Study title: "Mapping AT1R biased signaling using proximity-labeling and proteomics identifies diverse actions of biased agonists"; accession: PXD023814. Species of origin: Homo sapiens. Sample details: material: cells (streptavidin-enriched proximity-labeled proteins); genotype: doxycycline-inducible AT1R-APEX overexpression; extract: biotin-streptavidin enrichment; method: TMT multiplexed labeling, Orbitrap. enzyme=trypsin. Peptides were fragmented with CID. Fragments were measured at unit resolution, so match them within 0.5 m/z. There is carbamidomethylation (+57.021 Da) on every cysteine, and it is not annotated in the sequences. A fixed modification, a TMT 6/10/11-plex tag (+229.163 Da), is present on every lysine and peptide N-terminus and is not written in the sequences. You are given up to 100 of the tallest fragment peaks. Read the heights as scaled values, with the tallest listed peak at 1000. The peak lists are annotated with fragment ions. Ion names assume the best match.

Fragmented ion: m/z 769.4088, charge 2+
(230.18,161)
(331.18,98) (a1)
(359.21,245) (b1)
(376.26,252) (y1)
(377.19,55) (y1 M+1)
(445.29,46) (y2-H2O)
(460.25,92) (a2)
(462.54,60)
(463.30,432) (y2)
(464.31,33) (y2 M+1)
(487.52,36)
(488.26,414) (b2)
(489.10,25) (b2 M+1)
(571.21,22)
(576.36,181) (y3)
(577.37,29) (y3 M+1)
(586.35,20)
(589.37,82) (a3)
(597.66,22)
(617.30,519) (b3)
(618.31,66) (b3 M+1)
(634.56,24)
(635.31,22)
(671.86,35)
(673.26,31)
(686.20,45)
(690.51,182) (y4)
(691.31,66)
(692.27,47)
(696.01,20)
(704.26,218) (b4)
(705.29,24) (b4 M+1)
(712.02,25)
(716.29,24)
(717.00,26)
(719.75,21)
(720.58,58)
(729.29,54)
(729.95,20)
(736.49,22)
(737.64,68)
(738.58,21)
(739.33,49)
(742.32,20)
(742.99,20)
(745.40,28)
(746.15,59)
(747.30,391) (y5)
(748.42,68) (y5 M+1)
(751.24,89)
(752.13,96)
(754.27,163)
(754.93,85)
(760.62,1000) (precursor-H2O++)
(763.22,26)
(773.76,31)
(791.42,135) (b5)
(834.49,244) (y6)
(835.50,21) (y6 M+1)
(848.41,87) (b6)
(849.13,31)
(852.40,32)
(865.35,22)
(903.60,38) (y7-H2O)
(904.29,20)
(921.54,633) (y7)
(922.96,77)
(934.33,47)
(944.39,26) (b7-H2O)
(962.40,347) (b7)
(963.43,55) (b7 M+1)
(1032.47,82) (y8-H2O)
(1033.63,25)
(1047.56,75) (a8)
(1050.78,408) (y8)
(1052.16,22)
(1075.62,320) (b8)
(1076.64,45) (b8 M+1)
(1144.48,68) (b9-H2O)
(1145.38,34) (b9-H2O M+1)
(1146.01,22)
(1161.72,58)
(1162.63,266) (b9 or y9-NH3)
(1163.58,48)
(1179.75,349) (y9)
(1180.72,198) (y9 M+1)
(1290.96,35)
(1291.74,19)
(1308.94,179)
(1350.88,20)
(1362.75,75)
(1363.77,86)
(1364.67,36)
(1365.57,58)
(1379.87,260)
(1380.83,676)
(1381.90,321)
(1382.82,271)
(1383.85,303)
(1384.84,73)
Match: EEESSGNISK
Chance of being right: 99%
Monoisotopic mass: 1536.8037 Da; Mass error: -0.4 ppm; Bonds covered: 9 of 9; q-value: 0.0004; Organism: Homo sapiens; Order not shown by the fragments: none